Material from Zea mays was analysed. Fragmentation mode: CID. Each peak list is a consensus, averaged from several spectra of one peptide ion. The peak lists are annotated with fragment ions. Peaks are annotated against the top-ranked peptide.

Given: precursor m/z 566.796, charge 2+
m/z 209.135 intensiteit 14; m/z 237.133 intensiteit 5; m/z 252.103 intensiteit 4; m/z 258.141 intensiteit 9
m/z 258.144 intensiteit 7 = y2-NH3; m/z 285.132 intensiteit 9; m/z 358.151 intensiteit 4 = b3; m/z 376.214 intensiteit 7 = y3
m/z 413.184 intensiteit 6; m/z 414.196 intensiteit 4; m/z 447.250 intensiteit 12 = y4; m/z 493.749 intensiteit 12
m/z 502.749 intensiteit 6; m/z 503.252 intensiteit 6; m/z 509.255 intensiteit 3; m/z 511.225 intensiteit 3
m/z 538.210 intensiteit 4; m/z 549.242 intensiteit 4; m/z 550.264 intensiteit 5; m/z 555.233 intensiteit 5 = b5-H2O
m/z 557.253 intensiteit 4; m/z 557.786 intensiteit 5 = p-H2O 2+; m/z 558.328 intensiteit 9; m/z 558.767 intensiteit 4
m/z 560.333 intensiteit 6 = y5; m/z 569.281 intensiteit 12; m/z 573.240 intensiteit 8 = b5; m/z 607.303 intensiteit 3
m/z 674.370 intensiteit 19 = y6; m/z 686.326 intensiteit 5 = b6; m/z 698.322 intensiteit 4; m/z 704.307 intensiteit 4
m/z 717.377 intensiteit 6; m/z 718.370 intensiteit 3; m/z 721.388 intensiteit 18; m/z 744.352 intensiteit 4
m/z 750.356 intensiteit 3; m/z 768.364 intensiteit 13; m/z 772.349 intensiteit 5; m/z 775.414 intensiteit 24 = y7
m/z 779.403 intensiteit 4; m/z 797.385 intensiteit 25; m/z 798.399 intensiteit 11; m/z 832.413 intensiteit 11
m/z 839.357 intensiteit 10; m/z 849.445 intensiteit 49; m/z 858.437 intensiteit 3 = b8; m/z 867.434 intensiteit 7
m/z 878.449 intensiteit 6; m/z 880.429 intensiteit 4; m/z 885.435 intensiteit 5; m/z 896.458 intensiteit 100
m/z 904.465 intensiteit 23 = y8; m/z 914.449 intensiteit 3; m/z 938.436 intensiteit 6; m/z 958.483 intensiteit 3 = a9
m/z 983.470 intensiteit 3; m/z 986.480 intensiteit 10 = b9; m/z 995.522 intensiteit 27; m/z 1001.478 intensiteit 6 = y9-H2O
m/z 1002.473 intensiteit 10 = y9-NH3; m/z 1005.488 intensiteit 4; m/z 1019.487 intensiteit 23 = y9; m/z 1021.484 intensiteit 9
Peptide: LDETNIATQK
Match probability: 0.99
Alternatives: nothing close
PTMs: none
Chemical formula: C47H81N13O19
Monoisotopic mass: 1131.5772 Da
Matched intensity: 28%
Cleavages seen: 9 of 9